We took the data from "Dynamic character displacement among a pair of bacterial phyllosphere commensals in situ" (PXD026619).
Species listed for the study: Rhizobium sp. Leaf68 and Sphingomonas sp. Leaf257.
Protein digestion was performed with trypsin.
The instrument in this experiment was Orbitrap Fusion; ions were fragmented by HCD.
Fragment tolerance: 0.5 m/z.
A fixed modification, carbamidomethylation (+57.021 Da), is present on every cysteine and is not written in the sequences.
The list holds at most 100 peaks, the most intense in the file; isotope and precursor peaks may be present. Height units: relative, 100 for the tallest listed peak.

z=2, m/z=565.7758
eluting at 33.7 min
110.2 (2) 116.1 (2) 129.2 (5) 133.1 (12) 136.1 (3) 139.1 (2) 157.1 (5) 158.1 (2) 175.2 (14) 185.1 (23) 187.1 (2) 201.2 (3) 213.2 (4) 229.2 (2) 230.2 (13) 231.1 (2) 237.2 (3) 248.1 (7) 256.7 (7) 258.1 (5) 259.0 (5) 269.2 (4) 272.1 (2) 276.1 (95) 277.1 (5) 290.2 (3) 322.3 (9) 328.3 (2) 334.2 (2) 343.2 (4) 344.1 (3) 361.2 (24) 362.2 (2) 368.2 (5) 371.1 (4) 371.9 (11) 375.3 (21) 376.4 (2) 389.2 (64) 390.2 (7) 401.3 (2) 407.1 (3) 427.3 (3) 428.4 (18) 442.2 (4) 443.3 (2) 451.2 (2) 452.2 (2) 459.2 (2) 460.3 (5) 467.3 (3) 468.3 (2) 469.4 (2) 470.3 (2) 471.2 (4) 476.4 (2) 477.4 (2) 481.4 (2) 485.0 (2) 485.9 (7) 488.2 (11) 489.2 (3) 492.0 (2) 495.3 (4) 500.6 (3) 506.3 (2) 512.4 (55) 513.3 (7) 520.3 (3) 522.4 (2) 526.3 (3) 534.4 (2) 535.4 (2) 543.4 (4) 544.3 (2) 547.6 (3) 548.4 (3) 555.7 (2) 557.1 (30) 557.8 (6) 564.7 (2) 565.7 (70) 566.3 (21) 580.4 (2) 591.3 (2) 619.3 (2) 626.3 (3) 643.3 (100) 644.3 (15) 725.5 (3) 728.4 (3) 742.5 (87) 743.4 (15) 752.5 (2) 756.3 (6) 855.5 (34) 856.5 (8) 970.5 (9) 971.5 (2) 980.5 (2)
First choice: CDIVMHVTR
Probability: 0.99
Molecular formula: C46H79N15O14S2; Explained intensity: 70%; Backbone bonds with an ion: 7 of 8; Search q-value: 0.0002; Order not fixed by the main ion series: V7-T8
Peaks accounted for: a1 133.1, y1-H2O 157.1, y1 175.2, a2 248.1, b2-H2O 258.1, b2 or y2 276.1, y5++ 322.3, a3 361.2, b3-H2O 371.1, y6++ 371.9, y3 375.3, y3 iso1 376.4, b3 389.2, b3 iso1 390.2, y7++ or b7++ 428.4, a4 460.3, b4-H2O 470.3, b4 488.2, b4 iso1 489.2, y4-NH3 495.3, y4 512.4, y4 iso1 513.3, precursor-H2O++ 557.1, a5 591.3, b5 619.3, y5 643.3, y5 iso1 644.3, y6-NH3 725.5, a6 728.4, y6 742.5, y6 iso1 743.4, b6 756.3, y7 855.5, y7 iso1 856.5, y8 970.5, y8 iso1 971.5